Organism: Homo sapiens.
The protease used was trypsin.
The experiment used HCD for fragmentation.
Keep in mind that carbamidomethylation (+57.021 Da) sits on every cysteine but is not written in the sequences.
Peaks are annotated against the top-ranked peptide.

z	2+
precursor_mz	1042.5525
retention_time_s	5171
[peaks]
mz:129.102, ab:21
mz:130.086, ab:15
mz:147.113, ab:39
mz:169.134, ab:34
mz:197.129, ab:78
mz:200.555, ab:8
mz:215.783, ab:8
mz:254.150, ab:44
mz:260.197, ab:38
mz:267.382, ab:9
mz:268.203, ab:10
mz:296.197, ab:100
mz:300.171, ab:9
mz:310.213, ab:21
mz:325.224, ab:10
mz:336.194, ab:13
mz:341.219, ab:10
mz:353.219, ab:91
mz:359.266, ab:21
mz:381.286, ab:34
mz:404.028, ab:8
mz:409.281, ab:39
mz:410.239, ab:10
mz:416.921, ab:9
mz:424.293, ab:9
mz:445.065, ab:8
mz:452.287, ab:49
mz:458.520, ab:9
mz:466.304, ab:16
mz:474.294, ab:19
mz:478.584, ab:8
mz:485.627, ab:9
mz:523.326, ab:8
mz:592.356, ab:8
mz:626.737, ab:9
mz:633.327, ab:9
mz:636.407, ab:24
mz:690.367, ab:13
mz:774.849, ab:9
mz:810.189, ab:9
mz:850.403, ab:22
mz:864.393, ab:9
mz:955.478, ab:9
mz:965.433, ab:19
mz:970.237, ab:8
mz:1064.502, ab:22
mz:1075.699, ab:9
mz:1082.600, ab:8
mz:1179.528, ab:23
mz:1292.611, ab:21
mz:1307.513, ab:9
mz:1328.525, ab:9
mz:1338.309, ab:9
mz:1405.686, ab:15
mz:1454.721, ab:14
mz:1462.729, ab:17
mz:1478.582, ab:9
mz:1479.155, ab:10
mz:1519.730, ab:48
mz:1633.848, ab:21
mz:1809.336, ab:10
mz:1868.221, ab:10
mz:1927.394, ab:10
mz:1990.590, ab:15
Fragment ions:
m/z 147.113: y1
m/z 260.197: y2
m/z 359.266: y3
m/z 474.294: y4
m/z 690.367: y6
m/z 850.403: y7
m/z 965.433: y8
m/z 1064.502: y9
m/z 1179.528: y10
m/z 1292.611: y11
m/z 1405.686: y12
m/z 1462.729: y13
m/z 1519.730: y14
m/z 254.150: b2
m/z 353.219: b3
m/z 452.287: b4
m/z 130.086: y1-17
m/z 129.102: a1
m/z 325.224: a3
m/z 424.293: a4
m/z 169.134: int(PV-28)
m/z 197.129: int(PV)
m/z 296.197: int(PVV)
m/z 341.219: int(IGGL)
m/z 409.281: int(PVVI)
m/z 466.304: int(PVVIG)
m/z 523.326: int(PVVIGG)
Peptide: (+43.01)-LPVVIGGLLDVDCSEDVIK 99%
Elemental formula: C91H154N22O31S; Precursor error: +1.6 ppm; Matched intensity: 67%; Organism: Homo sapiens; Order taken from the database: L1-P2, S14-E15